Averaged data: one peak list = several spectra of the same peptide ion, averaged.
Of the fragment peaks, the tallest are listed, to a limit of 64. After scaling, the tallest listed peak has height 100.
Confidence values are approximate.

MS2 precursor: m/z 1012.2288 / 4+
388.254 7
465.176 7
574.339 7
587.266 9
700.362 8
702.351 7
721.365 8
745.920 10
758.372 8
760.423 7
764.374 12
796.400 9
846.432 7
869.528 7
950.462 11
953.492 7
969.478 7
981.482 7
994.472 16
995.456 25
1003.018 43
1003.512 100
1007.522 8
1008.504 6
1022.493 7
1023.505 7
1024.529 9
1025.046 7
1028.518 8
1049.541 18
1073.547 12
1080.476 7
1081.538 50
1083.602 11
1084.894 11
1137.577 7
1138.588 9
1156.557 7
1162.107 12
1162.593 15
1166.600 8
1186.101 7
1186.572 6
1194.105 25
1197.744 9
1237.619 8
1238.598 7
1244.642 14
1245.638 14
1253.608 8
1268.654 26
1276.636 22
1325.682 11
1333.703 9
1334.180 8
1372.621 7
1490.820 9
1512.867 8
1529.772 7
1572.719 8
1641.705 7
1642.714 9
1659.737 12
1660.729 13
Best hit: GNWQLVMHNYEEASPQPC(+57.02)AM(+15.99)NLRPFEAVWWLQK [90%]
Modifications: carbamidomethylation on C18 and oxidation on M20 | Chemical formula: C183H265N49O50S3 | Monoisotopic mass: 4044.8862 Da | Cleavages seen: 8 of 32 | Order not fixed by the main ion series: G1-N2, W3-E11, E12-A13, P15-Q16, P17-V28, L31-K33
Fragment matches:
y3: 388.254
y4: 574.339
y17+++: 721.365
y5: 760.423
y19+++: 796.400
y31++++: 969.478
y17-CH4SO++: 1049.541
y17++: 1081.538
y19-CH4SO++: 1162.107
y19-CH4SO++ isotope: 1162.593
y19++: 1194.105
y20++: 1237.619
b11: 1372.621
b13: 1572.719
b14-H2O: 1641.705
b14-NH3: 1642.714
b14: 1659.737
b14 isotope: 1660.729

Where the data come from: The biological source of the sample is Escherichia coli. Acquired with HCD fragmentation.